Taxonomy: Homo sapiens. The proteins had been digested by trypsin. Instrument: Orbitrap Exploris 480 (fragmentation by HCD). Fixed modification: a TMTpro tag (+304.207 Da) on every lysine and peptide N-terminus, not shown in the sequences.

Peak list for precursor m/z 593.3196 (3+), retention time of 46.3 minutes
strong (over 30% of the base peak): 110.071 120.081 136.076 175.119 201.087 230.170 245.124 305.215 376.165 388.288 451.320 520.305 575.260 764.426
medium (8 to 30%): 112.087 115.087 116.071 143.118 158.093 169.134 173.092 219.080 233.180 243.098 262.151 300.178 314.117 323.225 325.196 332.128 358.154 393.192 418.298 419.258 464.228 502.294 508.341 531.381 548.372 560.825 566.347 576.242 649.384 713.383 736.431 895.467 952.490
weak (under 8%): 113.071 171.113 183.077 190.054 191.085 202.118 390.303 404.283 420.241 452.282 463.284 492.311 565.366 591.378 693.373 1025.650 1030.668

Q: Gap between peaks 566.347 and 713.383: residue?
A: Gap of 147.036 observed, consistent with residue mass 147.035 for methionine (M) with oxidation.

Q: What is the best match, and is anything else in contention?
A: NTPFMGIM(ox)DK
Certainty: very strong

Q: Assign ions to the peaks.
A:
| m/z | ion |
|---|---|
| 451.320 | y1 |
| 520.305 | b2 |
| 120.081 | imm(F) |
| 305.215 | whole tag |
| 764.426 | b4 |
| 649.384 | y3-64 |
| 566.347 | y2 |
| 419.258 | b1 |
| 952.490 | b6 |
| 502.294 | b2-18 |
| 736.431 | a4 |
| 895.467 | b5 |
| 713.383 | y3 |
| 492.311 | a2 |

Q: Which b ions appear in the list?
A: b1, b2, b4, b5 and b6.

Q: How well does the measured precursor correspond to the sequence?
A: That is an error of -1.7 ppm, since the calculated m/z is 593.3206.

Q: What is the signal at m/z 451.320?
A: m/z 451.320 corresponds to y1, i.e. the last residue (K), charge 1+.

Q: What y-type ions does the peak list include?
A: y1, y2 and y3.